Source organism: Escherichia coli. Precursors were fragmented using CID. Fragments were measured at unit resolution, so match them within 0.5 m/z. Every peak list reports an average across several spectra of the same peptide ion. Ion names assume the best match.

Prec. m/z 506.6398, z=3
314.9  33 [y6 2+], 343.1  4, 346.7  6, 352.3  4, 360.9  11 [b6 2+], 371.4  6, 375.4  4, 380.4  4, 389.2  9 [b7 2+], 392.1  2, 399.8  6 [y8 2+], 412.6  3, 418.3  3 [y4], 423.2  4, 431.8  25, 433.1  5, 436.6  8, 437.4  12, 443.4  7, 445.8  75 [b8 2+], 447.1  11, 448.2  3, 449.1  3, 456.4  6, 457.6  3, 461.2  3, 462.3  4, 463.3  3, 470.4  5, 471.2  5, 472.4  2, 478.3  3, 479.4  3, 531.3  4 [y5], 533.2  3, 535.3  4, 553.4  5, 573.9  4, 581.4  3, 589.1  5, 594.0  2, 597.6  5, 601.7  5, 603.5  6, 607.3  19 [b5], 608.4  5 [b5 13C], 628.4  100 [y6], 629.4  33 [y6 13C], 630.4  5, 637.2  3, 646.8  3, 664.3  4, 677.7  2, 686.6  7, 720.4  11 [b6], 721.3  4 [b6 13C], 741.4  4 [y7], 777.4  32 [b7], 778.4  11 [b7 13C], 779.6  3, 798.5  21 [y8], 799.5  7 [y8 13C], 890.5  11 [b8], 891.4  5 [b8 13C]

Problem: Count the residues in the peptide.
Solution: 14 residues.

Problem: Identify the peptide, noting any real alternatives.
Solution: IHNELIGLPLSALK, 0.99

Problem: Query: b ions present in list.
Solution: b5, b6, b7 and b8.

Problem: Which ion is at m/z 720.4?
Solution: m/z 720.4 = b6; the first 6 residues (IHNELI), charge 1+.

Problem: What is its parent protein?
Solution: Transcriptional regulator LsrR (lsrR, P76141), residues 261 to 274.

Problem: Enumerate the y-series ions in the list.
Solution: y4, y5, y6, y7 and y8.